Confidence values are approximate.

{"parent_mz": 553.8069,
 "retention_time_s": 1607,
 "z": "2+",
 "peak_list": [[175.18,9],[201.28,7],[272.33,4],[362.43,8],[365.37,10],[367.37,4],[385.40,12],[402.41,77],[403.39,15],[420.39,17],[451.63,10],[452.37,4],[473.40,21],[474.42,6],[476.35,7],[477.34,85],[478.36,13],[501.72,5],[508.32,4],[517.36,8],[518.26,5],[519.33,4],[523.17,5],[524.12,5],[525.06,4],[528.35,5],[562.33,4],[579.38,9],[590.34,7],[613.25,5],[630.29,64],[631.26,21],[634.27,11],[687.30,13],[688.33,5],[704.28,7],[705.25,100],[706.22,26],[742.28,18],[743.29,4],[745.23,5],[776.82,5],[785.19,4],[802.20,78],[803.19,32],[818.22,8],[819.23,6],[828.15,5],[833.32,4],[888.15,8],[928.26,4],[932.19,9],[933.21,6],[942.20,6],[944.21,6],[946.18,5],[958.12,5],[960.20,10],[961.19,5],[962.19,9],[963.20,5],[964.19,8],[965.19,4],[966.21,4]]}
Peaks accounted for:
y1	175.18
b1	362.43
y3	402.41
y3 M+1	403.39
b2	477.34
b2 M+1	478.36
y4	517.36
a3	562.33
b3	590.34
y5-17	613.25
y5	630.29
y5 M+1	631.26
b4-18	687.30
b4-18 M+1	688.33
b4	705.25
b4 M+1	706.22
b5	818.22
Interpretation: [iTRAQ8plex]-GDLDLNR, probability 0.99
Modified residues: an iTRAQ 8-plex tag on the N-terminus | Calculated mass: 1105.6034 Da | Intensity explained: 53% | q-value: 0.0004 | Precursor neutral mass: 1105.599 Da | Residues whose order the peaks leave open: none

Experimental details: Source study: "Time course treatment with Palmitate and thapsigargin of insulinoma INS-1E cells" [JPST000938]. The sample was obtained from Rattus rattus. Sample conditions: material: INS-1E insulinoma cells; strain: INS-1E. Enzyme used for proteolysis: trypsin. The mass spectrometer used was LTQ Orbitrap Velos, with CID as the fragmentation method. Fragment m/z values are accurate only to about 0.5.